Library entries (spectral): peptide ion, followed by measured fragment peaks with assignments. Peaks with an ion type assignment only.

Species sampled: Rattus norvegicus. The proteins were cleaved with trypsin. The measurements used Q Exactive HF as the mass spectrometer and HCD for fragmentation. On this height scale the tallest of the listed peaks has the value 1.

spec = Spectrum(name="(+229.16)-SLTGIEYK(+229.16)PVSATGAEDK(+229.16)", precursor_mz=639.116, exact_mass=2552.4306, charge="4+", peakList=[(102.056, 0.12, "E immonium"), (136.076, 0.17, "Y immonium"), (230.171, 0.42, "cleaved tag"), (284.160, 0.07, "internal PVS"), (376.276, 1.00, "y1"), (473.296, 0.10, "y2-H2O"), (491.304, 0.37, "y2"), (588.357, 0.20, "b4"), (602.334, 0.06, "y10^2"), (620.349, 0.38, "y3"), (650.370, 0.07, "internal EYK(+229.16)"), (675.906, 0.69, "b8^2"), (691.383, 0.13, "y4"), (701.442, 0.11, "b5"), (748.409, 0.18, "y5"), (773.961, 0.11, "b10^2"), (808.463, 0.06, "b11-H2O^2"), (817.480, 0.11, "b11^2"), (830.477, 0.11, "b6"), (852.999, 0.06, "b12^2"), (903.523, 0.08, "b13^2")])
How sure: 99%